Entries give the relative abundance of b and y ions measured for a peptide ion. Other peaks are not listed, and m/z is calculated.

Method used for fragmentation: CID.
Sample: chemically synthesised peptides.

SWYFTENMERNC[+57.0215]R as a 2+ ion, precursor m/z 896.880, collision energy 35
274.119 (I=50) [b2]
335.150 (I=14) [y2]
433.192 (I=9) [y6^2]
437.182 (I=47) [b3]
449.193 (I=82) [y3]
490.213 (I=70) [y7^2]
554.735 (I=9) [y8^2]
584.250 (I=11) [b4]
605.259 (I=100) [y9^2]
605.294 (I=100) [y4]
678.793 (I=39) [y10^2]
685.298 (I=9) [b5]
729.809 (I=3) [b11^2]
734.336 (I=16) [y5]
760.324 (I=73) [y11^2]
809.824 (I=10) [b12^2]
814.341 (I=13) [b6]
853.364 (I=34) [y12^2]
865.377 (I=31) [y6]
928.384 (I=7) [b7]
979.420 (I=48) [y7]
1059.424 (I=16) [b8]
1108.462 (I=4) [y8]
1188.467 (I=12) [b9]
1209.510 (I=9) [y9]
1344.568 (I=40) [b10]
1356.578 (I=5) [y10]
1458.611 (I=21) [b11]
1519.642 (I=3) [y11]
1618.641 (I=21) [b12]

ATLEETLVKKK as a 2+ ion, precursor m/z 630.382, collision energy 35
173.092 (I=1) [b2]
275.208 (I=20) [y2]
286.176 (I=2) [b3]
308.231 (I=1) [y5^2]
358.755 (I=1) [y6^2]
403.303 (I=27) [y3]
415.219 (I=10) [b4]
423.276 (I=4) [y7^2]
487.798 (I=12) [y8^2]
493.282 (I=1) [b9^2]
502.371 (I=26) [y4]
544.261 (I=100) [b5]
544.340 (I=100) [y9^2]
557.329 (I=11) [b10^2]
594.864 (I=35) [y10^2]
615.455 (I=17) [y5]
645.309 (I=5) [b6]
716.503 (I=48) [y6]
758.393 (I=13) [b7]
845.545 (I=59) [y7]
857.461 (I=19) [b8]
974.588 (I=48) [y8]
985.556 (I=4) [b9]
1087.672 (I=20) [y9]
1113.651 (I=52) [b10]
1188.720 (I=1) [y10]

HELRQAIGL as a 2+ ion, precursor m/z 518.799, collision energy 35
189.123 (I=5) [y2]
267.109 (I=19) [b2]
302.207 (I=2) [y3]
329.206 (I=1) [y6^2]
332.680 (I=4) [b5^2]
368.198 (I=53) [b6^2]
373.245 (I=1) [y4]
380.193 (I=3) [b3]
424.741 (I=100) [b7^2]
450.269 (I=1) [y8^2]
453.251 (I=45) [b8^2]
501.303 (I=7) [y5]
536.294 (I=3) [b4]
657.404 (I=10) [y6]
664.353 (I=3) [b5]
735.390 (I=17) [b6]
770.488 (I=42) [y7]
848.474 (I=10) [b7]
899.531 (I=24) [y8]
905.495 (I=3) [b8]

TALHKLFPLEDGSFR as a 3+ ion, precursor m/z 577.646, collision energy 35
173.092 (I=4) [b2]
175.119 (I=7) [y1]
205.113 (I=2) [y3^2]
212.121 (I=3) [b4^2]
276.169 (I=4) [b5^2]
286.176 (I=6) [b3]
291.138 (I=5) [y5^2]
322.187 (I=8) [y2]
355.659 (I=5) [y6^2]
406.245 (I=15) [b7^2]
409.219 (I=8) [y3]
412.201 (I=6) [y7^2]
423.235 (I=11) [b4]
454.771 (I=23) [b8^2]
460.727 (I=78) [y8^2]
466.241 (I=55) [y4]
511.313 (I=100) [b9^2]
534.261 (I=40) [y9^2]
551.330 (I=22) [b5]
581.268 (I=4) [y5]
590.803 (I=2) [y10^2]
633.348 (I=49) [b11^2]
654.851 (I=39) [y11^2]
661.859 (I=9) [b12^2]
664.414 (I=22) [b6]
705.375 (I=8) [b13^2]
710.310 (I=98) [y6]
723.380 (I=91) [y12^2]
778.909 (I=10) [b14^2]
779.922 (I=81) [y13^2]
811.482 (I=52) [b7]
815.441 (I=5) [y14^2]
823.394 (I=15) [y7]
908.535 (I=2) [b8]
920.447 (I=19) [y8]
1021.619 (I=4) [b9]
1067.516 (I=4) [y9]
1150.662 (I=1) [b10]
1180.600 (I=4) [y10]
1308.695 (I=1) [y11]

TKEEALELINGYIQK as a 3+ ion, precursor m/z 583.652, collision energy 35
180.100 (I=1) [b3^2]
194.631 (I=1) [y3^2]
230.150 (I=3) [b2]
275.171 (I=5) [y2]
276.163 (I=1) [y4^2]
280.140 (I=1) [b5^2]
336.682 (I=2) [b6^2]
359.193 (I=1) [b3]
361.695 (I=8) [y6^2]
388.255 (I=8) [y3]
401.203 (I=9) [b7^2]
418.237 (I=14) [y7^2]
457.745 (I=45) [b8^2]
474.779 (I=10) [y8^2]
488.235 (I=3) [b4]
514.287 (I=75) [b9^2]
539.301 (I=15) [y9^2]
551.319 (I=12) [y4]
559.272 (I=6) [b5]
571.309 (I=25) [b10^2]
595.843 (I=1) [y10^2]
599.819 (I=6) [b11^2]
608.340 (I=40) [y5]
631.361 (I=1) [y11^2]
672.356 (I=20) [b6]
681.351 (I=8) [b12^2]
722.383 (I=100) [y6]
737.893 (I=16) [b13^2]
760.404 (I=2) [y13^2]
801.399 (I=43) [b7]
801.922 (I=43) [b14^2]
824.451 (I=1) [y14^2]
835.467 (I=22) [y7]
914.483 (I=40) [b8]
948.551 (I=5) [y8]
1027.567 (I=7) [b9]
1077.594 (I=1) [y9]
1141.610 (I=1) [b10]
1190.678 (I=1) [y10]
1198.631 (I=1) [b11]
1261.715 (I=1) [y11]
1361.695 (I=1) [b12]
1474.779 (I=1) [b13]

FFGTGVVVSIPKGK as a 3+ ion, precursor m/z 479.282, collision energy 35
147.113 (I=1) [y1]
204.134 (I=1) [y2]
215.145 (I=1) [y4^2]
271.687 (I=1) [y5^2]
295.144 (I=7) [b2]
315.203 (I=1) [y6^2]
332.229 (I=1) [y3]
352.166 (I=1) [b3]
364.737 (I=1) [y7^2]
414.271 (I=1) [y8^2]
429.282 (I=4) [y4]
453.213 (I=1) [b4]
463.805 (I=1) [y9^2]
492.316 (I=2) [y10^2]
510.235 (I=1) [b5]
542.366 (I=2) [y5]
542.840 (I=2) [y11^2]
571.351 (I=100) [y12^2]
609.303 (I=1) [b6]
629.398 (I=3) [y6]
644.885 (I=7) [y13^2]
645.366 (I=7) [b13^2]
708.372 (I=1) [b7]
728.466 (I=2) [y7]
807.440 (I=1) [b8]
827.535 (I=1) [y8]
894.472 (I=1) [b9]
926.603 (I=1) [y9]
983.625 (I=1) [y10]
1007.556 (I=1) [b10]

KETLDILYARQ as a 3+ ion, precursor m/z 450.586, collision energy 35
147.076 (I=2) [y1]
152.092 (I=1) [y2^2]
180.100 (I=1) [b3^2]
187.611 (I=1) [y3^2]
258.145 (I=1) [b2]
269.143 (I=27) [y4^2]
294.155 (I=1) [b5^2]
303.178 (I=7) [y2]
325.685 (I=22) [y5^2]
350.697 (I=5) [b6^2]
359.193 (I=1) [b3]
374.215 (I=35) [y3]
382.227 (I=3) [y6^2]
407.239 (I=49) [b7^2]
472.277 (I=1) [b4]
488.771 (I=16) [b8^2]
496.282 (I=1) [y8^2]
524.290 (I=6) [b9^2]
537.278 (I=100) [y4]
546.806 (I=1) [y9^2]
587.304 (I=8) [b5]
602.340 (I=21) [b10^2]
611.327 (I=1) [y10^2]
650.362 (I=7) [y5]
700.388 (I=59) [b6]
763.446 (I=1) [y6]
813.472 (I=21) [b7]
878.473 (I=1) [y7]
976.535 (I=1) [b8]
991.557 (I=1) [y8]

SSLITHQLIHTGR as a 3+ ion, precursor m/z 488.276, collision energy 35
167.098 (I=1) [y3^2]
175.071 (I=5) [b2]
175.119 (I=5) [y1]
232.140 (I=1) [y2]
235.627 (I=7) [y4^2]
288.155 (I=11) [b3]
292.169 (I=3) [y5^2]
320.177 (I=1) [b6^2]
333.188 (I=11) [y3]
348.711 (I=2) [y6^2]
384.206 (I=1) [b7^2]
401.239 (I=6) [b4]
412.741 (I=5) [y7^2]
440.748 (I=4) [b8^2]
470.247 (I=52) [y4]
481.270 (I=30) [y8^2]
502.287 (I=2) [b5]
531.794 (I=100) [y9^2]
565.819 (I=8) [b10^2]
583.331 (I=10) [y5]
588.336 (I=65) [y10^2]
616.343 (I=2) [b11^2]
639.346 (I=3) [b6]
644.854 (I=75) [b12^2]
644.878 (I=75) [y11^2]
688.394 (I=6) [y12^2]
696.415 (I=5) [y6]
767.405 (I=2) [b7]
824.474 (I=7) [y7]
880.489 (I=7) [b8]
961.533 (I=1) [y8]
993.573 (I=4) [b9]
1062.580 (I=1) [y9]
1175.664 (I=1) [y10]

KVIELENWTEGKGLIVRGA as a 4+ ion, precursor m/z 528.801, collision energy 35
152.092 (I=1) [y3^2]
171.131 (I=1) [b3^2]
201.627 (I=2) [y4^2]
228.171 (I=2) [b2]
235.652 (I=1) [b4^2]
258.169 (I=7) [y5^2]
292.194 (I=1) [b5^2]
303.178 (I=3) [y3]
314.711 (I=1) [y6^2]
341.255 (I=8) [b3]
343.221 (I=3) [y7^2]
356.716 (I=5) [b6^2]
367.552 (I=18) [y11^3]
402.246 (I=28) [y4]
407.269 (I=1) [y8^2]
413.737 (I=6) [b7^2]
429.579 (I=24) [y12^3]
467.593 (I=37) [y13^3]
470.297 (I=14) [b4]
476.589 (I=3) [b12^3]
495.596 (I=35) [b13^3]
500.301 (I=65) [y10^2]
510.607 (I=10) [y14^3]
515.330 (I=29) [y5]
533.291 (I=2) [b14^3]
548.302 (I=8) [y15^3]
550.825 (I=99) [y11^2]
557.301 (I=13) [b9^2]
583.381 (I=16) [b5]
591.316 (I=7) [y16^3]
621.822 (I=3) [b10^2]
628.414 (I=3) [y6]
629.011 (I=5) [y17^3]
643.864 (I=24) [y12^2]
650.333 (I=25) [b11^2]
656.042 (I=100) [b17^3]
675.049 (I=10) [b18^3]
685.436 (I=5) [y7]
700.886 (I=41) [y13^2]
712.424 (I=19) [b6]
714.380 (I=6) [b12^2]
742.891 (I=28) [b13^2]
765.407 (I=4) [y14^2]
799.433 (I=42) [b14^2]
813.531 (I=3) [y8]
821.949 (I=1) [y15^2]
826.467 (I=13) [b7]
855.975 (I=3) [b15^2]
870.552 (I=1) [y9]
886.471 (I=1) [y16^2]
905.509 (I=1) [b16^2]
983.560 (I=1) [b17^2]
992.547 (I=1) [y18^2]
999.595 (I=1) [y10]
1012.546 (I=3) [b8]
1100.642 (I=1) [y11]
1113.594 (I=1) [b9]
1242.636 (I=1) [b10]
1299.658 (I=1) [b11]